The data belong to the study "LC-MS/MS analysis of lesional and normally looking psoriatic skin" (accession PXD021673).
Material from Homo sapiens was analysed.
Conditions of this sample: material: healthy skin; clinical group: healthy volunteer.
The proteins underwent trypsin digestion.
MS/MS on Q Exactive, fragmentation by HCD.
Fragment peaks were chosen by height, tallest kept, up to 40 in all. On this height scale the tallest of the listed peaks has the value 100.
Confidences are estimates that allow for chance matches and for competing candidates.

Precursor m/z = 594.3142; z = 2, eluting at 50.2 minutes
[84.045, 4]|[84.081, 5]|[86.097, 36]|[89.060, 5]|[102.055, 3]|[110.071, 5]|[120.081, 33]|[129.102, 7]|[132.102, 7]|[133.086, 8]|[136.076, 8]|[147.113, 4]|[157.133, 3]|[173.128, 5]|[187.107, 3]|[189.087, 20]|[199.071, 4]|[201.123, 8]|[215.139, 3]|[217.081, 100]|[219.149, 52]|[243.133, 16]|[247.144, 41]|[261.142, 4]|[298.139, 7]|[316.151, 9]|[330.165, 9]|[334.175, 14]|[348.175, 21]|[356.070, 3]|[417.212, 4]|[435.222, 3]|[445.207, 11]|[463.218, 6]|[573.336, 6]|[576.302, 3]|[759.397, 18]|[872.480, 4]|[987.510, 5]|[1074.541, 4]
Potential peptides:
  LSDIGEGIREV | fairly confident, 85%
Molecular formula: C50H86N14O19
Calculated monoisotopic mass: 1186.6194 Da
Mass error: -4.6 ppm
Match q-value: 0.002
Protein match: Lipoamide acyltransferase component of branched-chain alpha-keto acid dehydrogenase complex, mitochondrial (DBT, P11182)
Residues: 69-79
Species: Homo sapiens
Observed mass: 1186.614 Da
Fragment annotation: imm. L/I at 86.097, y7 at 759.397, b3 at 316.151, b2 at 201.123, b3-H2O at 298.139, y5 at 573.336, y9 at 987.510, a2 at 173.128, y8 at 872.480, imm. E-H2O at 84.045, y10 at 1074.541, imm. E at 102.055